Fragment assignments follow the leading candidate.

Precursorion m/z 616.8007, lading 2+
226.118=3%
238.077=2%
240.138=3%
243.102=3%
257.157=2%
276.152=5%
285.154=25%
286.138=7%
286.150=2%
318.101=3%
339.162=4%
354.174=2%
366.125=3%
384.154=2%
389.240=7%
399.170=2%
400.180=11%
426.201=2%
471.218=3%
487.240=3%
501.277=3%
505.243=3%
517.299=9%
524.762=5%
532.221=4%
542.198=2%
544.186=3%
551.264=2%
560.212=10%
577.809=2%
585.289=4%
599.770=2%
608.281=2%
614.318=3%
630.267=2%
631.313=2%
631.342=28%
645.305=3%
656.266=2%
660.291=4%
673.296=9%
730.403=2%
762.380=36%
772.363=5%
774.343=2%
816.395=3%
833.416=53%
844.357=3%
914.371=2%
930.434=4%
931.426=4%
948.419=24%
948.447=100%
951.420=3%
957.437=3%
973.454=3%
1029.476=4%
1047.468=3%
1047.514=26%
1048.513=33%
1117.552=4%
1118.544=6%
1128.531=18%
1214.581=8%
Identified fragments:
a(3): 257.157
y(2): 276.152
b(3): 285.154
int(AVD): 286.138
y(3): 389.240
b(4): 400.180
b(5): 471.218
y(4): 517.299
y(10)-17^2+: 551.264
parent-17^2+: 608.281
y(5)-17: 614.318
y(5): 631.342
y(6): 762.380
y(7)-17: 816.395
y(7): 833.416
b(8): 844.357
y(8)-18: 930.434
y(8)-17: 931.426
y(8): 948.447
b(9): 957.437
y(9): 1047.514
y(9) isotope: 1048.513
y(10): 1118.544
First choice: NAVDAMNQIEK
Match probability: 99%
Close rivals: -
Chemical formula: C50H85N15O19S
Error: +0.1 ppm
Intensity explained: 68%
Bond coverage: 9 of 10
Protein: Methyl-accepting chemotaxis protein (CCNA_00348, A0A0H3C535)
Location: 422-432
Organism: Caulobacter vibrioides
Residues the ladder does not order: E10-K11

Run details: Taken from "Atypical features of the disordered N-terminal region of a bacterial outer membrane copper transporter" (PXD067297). Organism: Caulobacter vibrioides NA1000. Sample conditions: strain: NA1000; medium: PYE. The digest was prepared with trypsin. The instrument was timsTOF Pro.